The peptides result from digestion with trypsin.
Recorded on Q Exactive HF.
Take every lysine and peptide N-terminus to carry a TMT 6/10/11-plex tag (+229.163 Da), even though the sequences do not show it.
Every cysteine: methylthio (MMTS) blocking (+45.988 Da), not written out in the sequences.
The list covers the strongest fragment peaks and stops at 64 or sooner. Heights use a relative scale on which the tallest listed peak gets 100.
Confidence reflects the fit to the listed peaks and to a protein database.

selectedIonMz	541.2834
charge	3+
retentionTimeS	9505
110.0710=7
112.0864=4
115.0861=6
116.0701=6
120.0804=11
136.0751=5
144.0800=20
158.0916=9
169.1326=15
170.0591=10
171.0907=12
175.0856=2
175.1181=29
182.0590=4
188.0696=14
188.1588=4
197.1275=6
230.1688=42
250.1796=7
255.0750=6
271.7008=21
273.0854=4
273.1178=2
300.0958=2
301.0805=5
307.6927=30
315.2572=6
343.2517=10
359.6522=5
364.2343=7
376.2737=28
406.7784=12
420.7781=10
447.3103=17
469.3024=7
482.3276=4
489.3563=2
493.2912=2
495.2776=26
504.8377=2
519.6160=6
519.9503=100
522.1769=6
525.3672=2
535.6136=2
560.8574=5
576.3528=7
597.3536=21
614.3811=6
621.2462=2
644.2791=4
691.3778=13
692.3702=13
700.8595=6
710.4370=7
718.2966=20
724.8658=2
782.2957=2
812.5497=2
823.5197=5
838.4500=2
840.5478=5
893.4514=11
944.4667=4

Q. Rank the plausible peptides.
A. IRDLLPVM[+15.9949]CDR - 0.99

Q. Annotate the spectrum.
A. 112.0864: immonium R-NH3, 158.0916: y1-NH3, 175.1181: y1, 230.1688: cleaved tag, 250.1796: b2++, 273.1178: y2-NH3, 307.6927: b3++, 315.2572: a1, 343.2517: b1, 364.2343: b4++, 420.7781: b5++, 469.3024: b6++, 482.3276: b2-NH3, 519.9503: parent-CH4SO+++, 522.1769: y4-CH4SO, 597.3536: b3-NH3, 614.3811: b3, 621.2462: y5-CH4SO, 710.4370: b4-NH3, 718.2966: y6-CH4SO, 782.2957: y6, 812.5497: a5, 823.5197: b5-NH3, 840.5478: b5, 944.4667: y8-CH4SO

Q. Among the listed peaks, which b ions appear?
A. b1, b2, b3, b4, b5 and b6.

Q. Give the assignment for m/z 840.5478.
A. The ion b5 gives the peak at m/z 840.5478; it corresponds to the first 5 residues (IRDLL), charge 1+.

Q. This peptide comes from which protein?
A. Ubiquitin carboxyl-terminal hydrolase 7 (Usp7, Q6A4J8, Mus musculus), residues 714 to 724; the same sequence is also encoded elsewhere (other genes: 1).